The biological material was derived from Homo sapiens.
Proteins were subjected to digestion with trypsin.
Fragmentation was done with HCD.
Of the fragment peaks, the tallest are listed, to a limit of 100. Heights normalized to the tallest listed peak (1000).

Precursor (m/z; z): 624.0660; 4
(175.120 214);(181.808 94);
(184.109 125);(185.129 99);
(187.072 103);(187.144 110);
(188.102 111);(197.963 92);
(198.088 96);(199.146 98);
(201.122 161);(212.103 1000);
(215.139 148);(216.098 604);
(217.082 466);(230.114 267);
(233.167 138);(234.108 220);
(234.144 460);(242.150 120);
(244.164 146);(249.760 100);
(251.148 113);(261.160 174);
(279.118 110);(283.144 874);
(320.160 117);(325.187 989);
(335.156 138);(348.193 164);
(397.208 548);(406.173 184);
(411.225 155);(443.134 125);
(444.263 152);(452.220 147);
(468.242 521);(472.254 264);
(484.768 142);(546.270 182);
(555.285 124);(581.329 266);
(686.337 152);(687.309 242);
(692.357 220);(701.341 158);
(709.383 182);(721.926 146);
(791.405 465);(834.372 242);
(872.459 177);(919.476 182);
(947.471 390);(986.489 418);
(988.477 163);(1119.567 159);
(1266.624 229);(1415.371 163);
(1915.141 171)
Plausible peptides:
1) NTGREEFLTAFLQNYQLAYSK, 99%
Molecular formula: C113H169N29O35 | Theoretical neutral mass: 2492.2336 Da | Mass error: +0.5 ppm | Source protein: IgGFc-binding protein (FCGBP, Q9Y6R7) | Protein's organism: Homo sapiens | Order taken from the database: N1-T2, G3-E6, T9-F11, L12-Q13, S20-K21
Identified fragments: 188.102 [a2]; 198.088 [b2-H2O]; 216.098 [b2]; 234.144 [y2]; 320.160 [int(TAF)]; 335.156 [b6-H2O++]; 348.193 [int(LAY)]; 397.208 [y3]; 406.173 [int(QNY)]; 468.242 [y4]; 581.329 [y5]; 687.309 [b6]; 692.357 [y6-NH3]; 709.383 [y6]; 834.372 [b7]; 872.459 [y7]; 947.471 [b8]; 986.489 [y8]; 1266.624 [b11]